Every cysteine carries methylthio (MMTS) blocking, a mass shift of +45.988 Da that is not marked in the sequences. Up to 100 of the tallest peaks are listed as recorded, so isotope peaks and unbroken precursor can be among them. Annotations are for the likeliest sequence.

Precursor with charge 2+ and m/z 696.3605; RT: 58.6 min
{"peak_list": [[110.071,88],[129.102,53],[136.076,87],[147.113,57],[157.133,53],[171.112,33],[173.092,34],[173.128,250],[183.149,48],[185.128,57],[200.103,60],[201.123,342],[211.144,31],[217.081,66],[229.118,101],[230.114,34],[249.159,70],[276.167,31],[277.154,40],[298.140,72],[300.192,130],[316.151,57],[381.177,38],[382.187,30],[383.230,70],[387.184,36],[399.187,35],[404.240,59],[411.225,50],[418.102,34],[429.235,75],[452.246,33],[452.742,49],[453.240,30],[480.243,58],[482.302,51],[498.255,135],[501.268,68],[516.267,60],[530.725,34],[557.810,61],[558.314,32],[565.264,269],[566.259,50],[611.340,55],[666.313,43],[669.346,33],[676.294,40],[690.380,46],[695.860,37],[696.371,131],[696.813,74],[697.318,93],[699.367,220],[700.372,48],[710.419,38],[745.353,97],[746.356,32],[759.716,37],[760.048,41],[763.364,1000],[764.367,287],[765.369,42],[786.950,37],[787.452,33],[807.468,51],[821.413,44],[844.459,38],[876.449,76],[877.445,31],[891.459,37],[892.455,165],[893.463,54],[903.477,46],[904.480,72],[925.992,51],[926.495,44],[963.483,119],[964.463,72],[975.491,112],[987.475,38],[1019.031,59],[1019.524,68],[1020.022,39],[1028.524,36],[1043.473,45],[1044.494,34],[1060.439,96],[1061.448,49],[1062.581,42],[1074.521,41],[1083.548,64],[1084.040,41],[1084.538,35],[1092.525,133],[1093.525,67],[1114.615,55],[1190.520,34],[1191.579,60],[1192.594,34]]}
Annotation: y7 763.364; b2 201.123; y7 M+1 764.367; y5 565.264; a2 173.128; y7-64 699.367; b5-18 498.255; y10 1092.525; b3 300.192; y9 963.483; internal VE 229.118; y7-18 745.353; y8 876.449; b4 429.235; internal VES-18 298.140; y5-64 501.268; y10 M+1 1093.525; internal ES 217.081; b5 516.267; y1 147.113; internal VES 316.151; b6-18 611.340; y1-18 129.102; b4-18 411.225; y7-64 M+1 700.372; internal IP-28 183.149; y6 666.313; y7 M+2 765.369; y10-18 1074.521; y3 381.177; y10-64 1028.524; y7-18 M+1 746.356; internal IP 211.144; y8 M+1 877.445; y7^2+ 382.187
Candidate sequences: {"SLVESIPTPSM[+15.9949]SK": 0.99}
PTMs: oxidation on M11; Calculated mass: 1390.7014 Da; Bond coverage: 9 of 12; Residues whose order the peaks leave open: S1-L2, P9-S10, M11-S12

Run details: Source organism: Rattus norvegicus. The sample: strain: BXH6 recombinant inbred; material: liver; genotype: Tuft1 nonsense mutant. Digestion protease: trypsin. Mass spectrometer: Orbitrap Exploris 480. Fragmentation method: HCD.